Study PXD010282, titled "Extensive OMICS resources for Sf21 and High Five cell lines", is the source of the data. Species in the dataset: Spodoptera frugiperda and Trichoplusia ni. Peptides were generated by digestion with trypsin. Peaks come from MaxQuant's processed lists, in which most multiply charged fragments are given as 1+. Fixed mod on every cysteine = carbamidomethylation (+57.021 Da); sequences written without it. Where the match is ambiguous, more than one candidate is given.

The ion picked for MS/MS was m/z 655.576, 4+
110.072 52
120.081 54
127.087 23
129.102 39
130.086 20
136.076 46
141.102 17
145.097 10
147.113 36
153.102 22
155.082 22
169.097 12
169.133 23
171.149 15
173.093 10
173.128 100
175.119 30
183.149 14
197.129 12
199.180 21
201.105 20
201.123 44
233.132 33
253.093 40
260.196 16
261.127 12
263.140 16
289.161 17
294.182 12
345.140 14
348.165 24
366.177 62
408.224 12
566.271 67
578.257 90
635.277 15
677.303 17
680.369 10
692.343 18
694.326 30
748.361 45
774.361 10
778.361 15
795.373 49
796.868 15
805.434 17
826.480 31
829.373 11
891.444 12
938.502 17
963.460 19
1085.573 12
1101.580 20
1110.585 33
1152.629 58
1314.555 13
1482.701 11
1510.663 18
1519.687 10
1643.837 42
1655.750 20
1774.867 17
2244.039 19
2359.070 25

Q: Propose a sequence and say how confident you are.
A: HDIPDIGPMSEQFPHLIFHNFK, 99%

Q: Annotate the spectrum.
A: 110.072 (H immonium), 120.081 (F immonium), 129.102 (y1-H2O), 130.086 (y1-NH3), 147.113 (y1), 253.093 (b2), 294.182 (y2), 345.140 (internal SEQ), 348.165 (b3-H2O), 366.177 (b3), 408.224 (y3), 578.257 (b5), 748.361 (b7), 805.434 (y6), 1152.629 (y9), 1643.837 (y13), 1774.867 (y14)

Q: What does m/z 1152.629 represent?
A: m/z 1152.629 is assigned as y9, that is, the last 9 residues (PHLIFHNFK), charge 1+.

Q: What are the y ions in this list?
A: y1, y2, y3, y6, y9, y13 and y14.

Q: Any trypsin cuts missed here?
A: No missed cleavages.